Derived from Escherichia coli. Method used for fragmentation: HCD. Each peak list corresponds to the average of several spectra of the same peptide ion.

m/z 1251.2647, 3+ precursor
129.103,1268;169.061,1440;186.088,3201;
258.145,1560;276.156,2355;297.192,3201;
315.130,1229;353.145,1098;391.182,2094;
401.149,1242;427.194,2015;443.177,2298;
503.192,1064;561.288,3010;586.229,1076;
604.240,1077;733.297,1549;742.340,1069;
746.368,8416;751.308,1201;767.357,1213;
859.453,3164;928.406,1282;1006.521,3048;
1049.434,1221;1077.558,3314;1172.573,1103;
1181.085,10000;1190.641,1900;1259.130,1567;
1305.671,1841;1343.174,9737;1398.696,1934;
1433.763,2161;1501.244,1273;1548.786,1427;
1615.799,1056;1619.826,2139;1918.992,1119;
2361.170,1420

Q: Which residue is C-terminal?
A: It is lysine (K).

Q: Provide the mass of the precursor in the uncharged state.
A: Subtract 1.00728 from the m/z and multiply the result by 3: 3750.772 Da.

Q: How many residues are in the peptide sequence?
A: Residues: 35.

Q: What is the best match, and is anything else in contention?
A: GQEGMTFSTQPAGVPETDWLADKDIAFIGQGIDEK (0.99)

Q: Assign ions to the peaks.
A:
- 129.103: y1-H2O
- 169.061: b2-NH3
- 186.088: b2
- 258.145: y2-H2O
- 276.156: y2
- 315.130: b3
- 391.182: y3
- 443.177: int(PETD)
- 503.192: b5
- 561.288: y5
- 586.229: b6-H2O
- 604.240: b6
- 733.297: b7-H2O
- 742.340: int(PETDWL)
- 746.368: y7
- 751.308: b7
- 859.453: y8
- 1006.521: y9
- 1049.434: b10-H2O
- 1077.558: y10
- 1172.573: y21-NH3^2
- 1181.085: y21^2
- 1190.641: y11
- 1259.130: y23^2
- 1305.671: y12
- 1343.174: y25^2
- 1398.696: y26-NH3^2
- 1433.763: y13
- 1501.244: y28^2
- 1548.786: y14
- 1619.826: y15
- 1918.992: y17
- 2361.170: y21